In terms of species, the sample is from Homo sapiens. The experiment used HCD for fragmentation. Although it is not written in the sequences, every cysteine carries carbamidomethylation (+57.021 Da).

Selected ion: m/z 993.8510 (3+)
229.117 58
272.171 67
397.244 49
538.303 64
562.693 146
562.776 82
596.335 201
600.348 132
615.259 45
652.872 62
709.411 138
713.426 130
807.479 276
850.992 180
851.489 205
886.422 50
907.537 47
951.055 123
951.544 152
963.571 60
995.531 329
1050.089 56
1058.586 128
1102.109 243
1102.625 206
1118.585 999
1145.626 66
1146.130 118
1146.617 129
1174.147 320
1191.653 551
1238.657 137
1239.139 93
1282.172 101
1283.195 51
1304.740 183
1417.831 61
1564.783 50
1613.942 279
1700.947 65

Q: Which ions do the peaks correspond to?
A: 272.171 is y2+ +PR, 600.348 is y6+, 713.426 is y7+ +I, 963.571 is y9+ +HL, 1191.653 is y12+ +GGN, 596.335 is y12++, 1304.740 is y13+ +I, 652.872 is y13++, 1417.831 is y14+ +L, 709.411 is y14++, 1613.942 is y16+ +PV, 807.479 is y16++, 850.992 is y17++ +S, 907.537 is y18++ +L, 951.055 is y19++ +S, 1058.586 is y21++ +QS, 1102.109 is y22++ +S, 1145.626 is y23++ +S, 1174.147 is y24++ +G, 1238.657 is y25++ +E, 1282.172 is y26++ +S, 229.117 is b2+ +ID, 1050.089 is y21-NH3++, 615.259 is b6-H2O+, 397.244 is int(LSPV), 851.489 is y17++ iso1, 1146.130 is y23++ iso1

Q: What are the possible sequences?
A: IDTSSEGSSQSSLSPVLIGGNHLITAGVPR [almost certain, 99%]

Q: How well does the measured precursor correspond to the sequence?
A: The deviation from the calculated m/z of 993.8509 is +0.1 ppm.

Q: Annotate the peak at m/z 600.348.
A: The signal at m/z 600.348 is annotated y6+: the last 6 residues (TAGVPR), charge 1+.